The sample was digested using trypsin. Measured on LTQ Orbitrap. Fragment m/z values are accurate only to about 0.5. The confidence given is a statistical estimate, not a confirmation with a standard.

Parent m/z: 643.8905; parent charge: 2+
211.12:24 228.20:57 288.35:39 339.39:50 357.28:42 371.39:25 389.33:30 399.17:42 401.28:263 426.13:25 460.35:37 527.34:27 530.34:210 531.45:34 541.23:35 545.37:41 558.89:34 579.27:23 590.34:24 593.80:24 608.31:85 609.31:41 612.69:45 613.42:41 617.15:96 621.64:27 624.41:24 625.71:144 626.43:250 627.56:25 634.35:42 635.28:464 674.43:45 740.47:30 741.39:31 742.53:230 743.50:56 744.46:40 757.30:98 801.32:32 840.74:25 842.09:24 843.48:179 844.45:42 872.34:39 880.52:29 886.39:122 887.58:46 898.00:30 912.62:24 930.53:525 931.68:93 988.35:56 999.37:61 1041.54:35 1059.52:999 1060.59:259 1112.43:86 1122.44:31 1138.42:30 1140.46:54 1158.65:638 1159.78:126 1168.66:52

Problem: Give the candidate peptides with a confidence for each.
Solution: KVESTVLEILR, high, 99%

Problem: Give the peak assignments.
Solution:
1059.52: y9
1158.65: y10
930.53: y8
635.28: parent-H2O++
401.28: y3
1060.59: y9 M+1
626.43: b6-H2O or y5-NH3
742.53: y6
530.34: y4
843.48: y7
1159.78: y10 M+1
886.39: b8
757.30: b7
931.68: y8 M+1
1112.43: b10
228.20: b2
743.50: y6 M+1
887.58: b8 M+1
844.45: y7 M+1
357.28: b3
545.37: b5
288.35: y2
1041.54: y9-H2O
531.45: y4 M+1
740.47: b7-NH3
527.34: b5-H2O
426.13: b4-H2O
912.62: y8-H2O
211.12: b2-NH3

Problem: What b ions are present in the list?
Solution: b2, b3, b5, b7, b8 and b10.

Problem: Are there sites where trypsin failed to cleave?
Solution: The chain stayed uncut after K1, which makes 1.